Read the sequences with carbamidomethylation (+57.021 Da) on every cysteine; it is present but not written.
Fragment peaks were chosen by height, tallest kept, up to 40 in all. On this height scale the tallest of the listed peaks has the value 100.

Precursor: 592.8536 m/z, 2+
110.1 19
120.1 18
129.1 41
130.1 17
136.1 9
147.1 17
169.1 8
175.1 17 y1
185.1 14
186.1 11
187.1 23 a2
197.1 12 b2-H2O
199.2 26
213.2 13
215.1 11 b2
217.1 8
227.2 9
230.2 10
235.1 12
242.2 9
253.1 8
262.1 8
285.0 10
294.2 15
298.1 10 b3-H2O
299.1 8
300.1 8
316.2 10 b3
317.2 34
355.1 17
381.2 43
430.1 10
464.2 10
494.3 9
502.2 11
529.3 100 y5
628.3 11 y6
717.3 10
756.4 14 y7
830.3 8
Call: DVTIKVPVGTR [high, 98%]
Backbone bonds with an ion: 6 of 10 | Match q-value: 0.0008 | Taxon: Escherichia coli | Measured neutral mass: 1183.693 Da | Residues whose order the peaks leave open: D1-V2, P7-T10

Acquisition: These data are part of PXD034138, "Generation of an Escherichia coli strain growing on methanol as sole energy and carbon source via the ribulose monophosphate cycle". Species of origin: Escherichia coli. Conditions of this sample: material: cells. Proteins were proteolysed with trypsin. Acquisition was done on Orbitrap Fusion Lumos. Fragment tolerance: 0.5 m/z.